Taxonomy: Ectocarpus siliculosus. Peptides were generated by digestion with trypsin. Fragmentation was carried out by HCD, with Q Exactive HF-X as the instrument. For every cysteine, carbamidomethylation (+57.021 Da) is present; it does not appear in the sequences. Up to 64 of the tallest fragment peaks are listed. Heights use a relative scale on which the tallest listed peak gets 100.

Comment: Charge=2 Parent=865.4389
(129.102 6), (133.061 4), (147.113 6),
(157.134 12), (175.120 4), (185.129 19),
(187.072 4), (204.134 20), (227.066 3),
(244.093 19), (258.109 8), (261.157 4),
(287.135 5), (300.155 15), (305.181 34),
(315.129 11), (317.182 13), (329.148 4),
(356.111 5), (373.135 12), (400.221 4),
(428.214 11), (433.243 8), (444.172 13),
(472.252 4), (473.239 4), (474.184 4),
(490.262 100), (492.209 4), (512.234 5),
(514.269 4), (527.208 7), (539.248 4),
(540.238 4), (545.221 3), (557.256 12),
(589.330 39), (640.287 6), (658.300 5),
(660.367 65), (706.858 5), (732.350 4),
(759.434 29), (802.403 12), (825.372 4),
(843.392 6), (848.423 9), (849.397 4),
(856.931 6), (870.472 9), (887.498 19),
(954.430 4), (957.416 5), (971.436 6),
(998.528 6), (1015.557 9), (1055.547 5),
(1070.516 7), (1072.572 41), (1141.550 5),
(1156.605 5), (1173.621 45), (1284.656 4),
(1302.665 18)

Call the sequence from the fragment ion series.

Precursor neutral mass is 1728.863 Da (m/z 865.4389, charge state 2+).

y series read C-terminus first; origin at water plus a proton (19.018):
y1 147.113: +128.095 = K
y2 204.134: +57.021 = G
y3 305.181: +101.047 = T
y4 433.243: +128.062 = Q
y5 490.262: +57.019 = G
y6 589.330: +99.068 = V
y7 660.367: +71.037 = A
y8 759.434: +99.067 = V
y9 887.498: +128.064 = Q
y10 1015.557: +128.059 = Q
y11 1072.572: +57.015 = G
y12 1173.621: +101.049 = T
y13 1302.665: +129.044 = E
Beyond the last y ion, up to the whole peptide (MH+): 427.21 = an unassigned stretch

The b series is read from the N-terminus and starts from a proton (1.007):
b2 185.129: +184.122 = a gap that may be A + L/I (this step gives no order)
b3 300.155: +115.026 = D
b4 428.214: +128.059 = Q
b5 557.256: +129.042 = E
b6 658.300: +101.044 = T
b8 843.392: +185.092 = a gap that may be A + N, or G + Q (this step gives no order)
b9 971.436: +128.044 = Q
b10 1070.516: +99.080 = V
b11 1141.550: +71.034 = A

Together the steps give {184.122}DQETGQQVAVGQTGK, with each open stretch written as its mass.

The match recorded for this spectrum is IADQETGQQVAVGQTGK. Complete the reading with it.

IA accounts for the 184.122 gap (calc. 184.121).
Peptide mass: 1728.864 Da (calculated).

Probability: 99%
Peak identities:
y(1)-H2O+: 129.102
y(1)+: 147.113
a(2)+: 157.134
b(2)+: 185.129
internal-AD: 187.072
y(2)+: 204.134
internal-DQ: 244.093
internal-QE: 258.109
internal-TGQ: 287.135
b(3)+: 300.155
y(3)+: 305.181
internal-ADQ: 315.129
internal-DQE: 373.135
a(4)+: 400.221
b(4)+: 428.214
y(4)+: 433.243
internal-ADQE: 444.172
y(5)-H2O+: 472.252
y(5)-NH3+: 473.239
internal-DQET: 474.184
y(5)+: 490.262
b(5)-H2O+: 539.248
b(5)+: 557.256
y(6)+: 589.330
b(6)-H2O+: 640.287
b(6)+: 658.300
y(7)+: 660.367
y(14)-H2O++: 706.858
y(8)+: 759.434
b(8)-H2O+: 825.372
b(8)+: 843.392
p-NH3++: 856.931
y(9)-NH3+: 870.472
y(9)+: 887.498
b(9)+: 971.436
y(10)-NH3+: 998.528
y(10)+: 1015.557
y(11)-NH3+: 1055.547
b(10)+: 1070.516
y(11)+: 1072.572
b(11)+: 1141.550
y(12)-NH3+: 1156.605
y(12)+: 1173.621
y(13)-H2O+: 1284.656
y(13)+: 1302.665